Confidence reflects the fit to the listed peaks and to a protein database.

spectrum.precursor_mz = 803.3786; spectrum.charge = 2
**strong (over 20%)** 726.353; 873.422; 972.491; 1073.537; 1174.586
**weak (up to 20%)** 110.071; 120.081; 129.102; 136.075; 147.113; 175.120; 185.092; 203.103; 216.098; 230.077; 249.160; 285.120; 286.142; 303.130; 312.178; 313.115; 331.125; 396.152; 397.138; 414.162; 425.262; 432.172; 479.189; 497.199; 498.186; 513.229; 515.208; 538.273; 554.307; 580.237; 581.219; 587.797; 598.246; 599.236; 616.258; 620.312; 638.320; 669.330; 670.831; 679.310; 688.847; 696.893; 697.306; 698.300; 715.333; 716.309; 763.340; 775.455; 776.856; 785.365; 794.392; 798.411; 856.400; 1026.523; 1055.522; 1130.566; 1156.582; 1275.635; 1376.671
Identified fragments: 110.071 = Imm-H | 120.081 = Imm-F | 175.120 = y1 | 185.092 = int(TT-H2O) | 203.103 = int(TT) | 216.098 = int(NT) | 230.077 = b2 | 303.130 = a3 | 312.178 = y2 | 313.115 = b3-H2O | 331.125 = b3 | 414.162 = b4-H2O | 425.262 = y3 | 432.172 = b4 | 515.208 = b5-H2O | 554.307 = y4 | 587.797 = y10++ | 616.258 = b6-H2O | 638.320 = y11++ | 669.330 = y5 | 688.847 = y12++ | 715.333 = b7-H2O | 726.353 = y6 | 856.400 = y7-NH3 | 873.422 = y7 | 972.491 = y8 | 1055.522 = y9-H2O | 1073.537 = y9 | 1156.582 = y10-H2O | 1174.586 = y10 | 1275.635 = y11 | 1376.671 = y12
Possible peptides:
1. DNTTTTVFGDELHR (confidence 99%)
Mods: none
Formula: C67H104N20O26
Calculated monoisotopic mass: 1604.7431 Da
Mass error: -0.3 ppm
Intensity explained: 77%
From protein: Type I restriction enzyme endonuclease subunit (Amuc_1913, B2UNL0)
Position in protein: 446-459
Precursor neutral mass: 1604.743 Da
Order taken from the database: D1-N2

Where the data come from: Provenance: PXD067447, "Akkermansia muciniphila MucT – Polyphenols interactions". Source organism: Akkermansia muciniphila ATCC BAA-835. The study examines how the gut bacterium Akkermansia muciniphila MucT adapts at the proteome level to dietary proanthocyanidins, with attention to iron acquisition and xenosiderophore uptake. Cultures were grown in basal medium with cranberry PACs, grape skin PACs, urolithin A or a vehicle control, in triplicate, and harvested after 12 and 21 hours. Experimental condition: strain: MucT (ATCC BAA-835); material: cells; medium: basal medium; treatment: vehicle control; time: 12 h. The protease used was trypsin. Instrument: Orbitrap Exploris 480; fragmentation: HCD.